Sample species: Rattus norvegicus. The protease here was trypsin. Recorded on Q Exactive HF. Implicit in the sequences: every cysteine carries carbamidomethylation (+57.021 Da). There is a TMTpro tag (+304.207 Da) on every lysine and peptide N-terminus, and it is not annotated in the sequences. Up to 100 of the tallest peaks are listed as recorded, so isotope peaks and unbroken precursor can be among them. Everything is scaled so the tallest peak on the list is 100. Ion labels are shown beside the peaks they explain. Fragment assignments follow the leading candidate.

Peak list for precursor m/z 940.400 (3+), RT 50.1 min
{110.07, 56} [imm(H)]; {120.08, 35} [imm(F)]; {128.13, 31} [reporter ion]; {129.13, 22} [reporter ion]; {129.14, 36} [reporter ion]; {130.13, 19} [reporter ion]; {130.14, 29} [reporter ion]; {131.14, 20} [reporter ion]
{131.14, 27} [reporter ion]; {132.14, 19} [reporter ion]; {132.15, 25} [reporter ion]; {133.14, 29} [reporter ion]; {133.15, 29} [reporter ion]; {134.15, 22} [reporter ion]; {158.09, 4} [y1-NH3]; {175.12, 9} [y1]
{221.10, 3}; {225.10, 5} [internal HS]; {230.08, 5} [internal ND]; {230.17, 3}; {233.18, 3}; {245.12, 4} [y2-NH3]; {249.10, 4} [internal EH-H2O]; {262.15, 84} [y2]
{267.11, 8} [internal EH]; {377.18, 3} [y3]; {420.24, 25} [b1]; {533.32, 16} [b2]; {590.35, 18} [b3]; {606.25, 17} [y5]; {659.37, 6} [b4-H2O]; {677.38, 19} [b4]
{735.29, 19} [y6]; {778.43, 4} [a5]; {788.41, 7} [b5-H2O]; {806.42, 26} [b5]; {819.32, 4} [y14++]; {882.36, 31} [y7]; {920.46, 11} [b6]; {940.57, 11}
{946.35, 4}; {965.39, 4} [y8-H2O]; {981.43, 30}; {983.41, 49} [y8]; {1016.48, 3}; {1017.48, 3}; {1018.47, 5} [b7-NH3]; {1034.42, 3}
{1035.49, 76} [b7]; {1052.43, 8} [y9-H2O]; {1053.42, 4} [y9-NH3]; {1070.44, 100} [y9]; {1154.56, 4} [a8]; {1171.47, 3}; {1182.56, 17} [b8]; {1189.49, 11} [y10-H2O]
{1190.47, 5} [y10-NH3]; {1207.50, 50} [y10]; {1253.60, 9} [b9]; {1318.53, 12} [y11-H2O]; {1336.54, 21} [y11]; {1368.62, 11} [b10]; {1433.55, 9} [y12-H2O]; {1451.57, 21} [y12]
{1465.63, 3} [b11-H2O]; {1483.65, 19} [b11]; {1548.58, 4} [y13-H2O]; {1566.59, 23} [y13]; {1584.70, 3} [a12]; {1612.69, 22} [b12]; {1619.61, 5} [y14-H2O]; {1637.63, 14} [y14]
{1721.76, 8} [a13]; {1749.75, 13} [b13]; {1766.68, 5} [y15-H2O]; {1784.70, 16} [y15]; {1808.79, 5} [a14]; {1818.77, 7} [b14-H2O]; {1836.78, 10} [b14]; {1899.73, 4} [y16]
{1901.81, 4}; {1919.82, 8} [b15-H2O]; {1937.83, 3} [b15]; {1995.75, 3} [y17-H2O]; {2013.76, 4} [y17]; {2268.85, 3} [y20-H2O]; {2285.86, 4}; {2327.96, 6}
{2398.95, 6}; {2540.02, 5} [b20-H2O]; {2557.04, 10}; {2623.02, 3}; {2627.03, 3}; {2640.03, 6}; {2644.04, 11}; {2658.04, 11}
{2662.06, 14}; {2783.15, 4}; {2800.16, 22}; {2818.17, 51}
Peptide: DIGSENDFADDEHSTFEDNDSR
Conf.: confident, 99%
Other possibilities: nothing close
Molecular formula: C109[13C]7H168N30[15N]2O50
Theoretical neutral mass: 2818.1763 Da
Cleavages seen: 20 of 21
Order taken from the database: D18-N19